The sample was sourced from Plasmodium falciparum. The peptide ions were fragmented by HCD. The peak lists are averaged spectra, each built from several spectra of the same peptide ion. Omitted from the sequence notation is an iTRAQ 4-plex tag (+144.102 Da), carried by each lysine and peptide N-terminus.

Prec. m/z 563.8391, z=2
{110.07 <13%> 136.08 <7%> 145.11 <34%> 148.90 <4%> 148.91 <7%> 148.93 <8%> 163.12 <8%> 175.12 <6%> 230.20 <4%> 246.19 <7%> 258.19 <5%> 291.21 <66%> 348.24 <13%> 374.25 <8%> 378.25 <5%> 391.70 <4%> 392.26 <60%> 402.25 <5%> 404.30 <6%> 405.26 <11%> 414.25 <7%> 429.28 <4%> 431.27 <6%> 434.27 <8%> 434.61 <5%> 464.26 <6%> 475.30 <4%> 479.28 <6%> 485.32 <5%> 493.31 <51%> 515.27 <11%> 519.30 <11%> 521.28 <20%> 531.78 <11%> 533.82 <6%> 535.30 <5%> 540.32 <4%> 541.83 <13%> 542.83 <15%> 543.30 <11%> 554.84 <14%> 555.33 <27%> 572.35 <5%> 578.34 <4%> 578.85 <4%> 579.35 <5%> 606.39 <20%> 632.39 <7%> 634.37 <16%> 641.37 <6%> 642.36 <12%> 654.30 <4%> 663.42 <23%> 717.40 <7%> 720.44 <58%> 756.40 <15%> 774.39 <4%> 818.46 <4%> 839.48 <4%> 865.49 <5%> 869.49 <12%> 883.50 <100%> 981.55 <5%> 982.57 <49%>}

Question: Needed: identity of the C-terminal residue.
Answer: K, that is, lysine.

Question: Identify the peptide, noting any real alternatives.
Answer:
* VYGGLTTK: 0.99

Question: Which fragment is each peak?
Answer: Y immonium (136.08) | whole tag (145.11) | y1 (291.21) | y2-H2O (374.25) | y2 (392.26) | b3 (464.26) | y3-H2O (475.30) | y3 (493.31) | b4 (521.28) | precursor-H2O++ (554.84) | precursor-NH3++ (555.33) | y4 (606.39) | b5 (634.37) | y5 (663.42) | b6-H2O (717.40) | y6 (720.44) | y7-H2O (865.49) | y7 (883.50)

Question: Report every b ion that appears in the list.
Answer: b3, b4 and b5.

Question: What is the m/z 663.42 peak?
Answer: The ion at m/z 663.42 is y5, corresponding to the last 5 residues (GLTTK), charge 1+.

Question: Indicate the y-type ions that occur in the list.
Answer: y1, y2, y3, y4, y5, y6 and y7.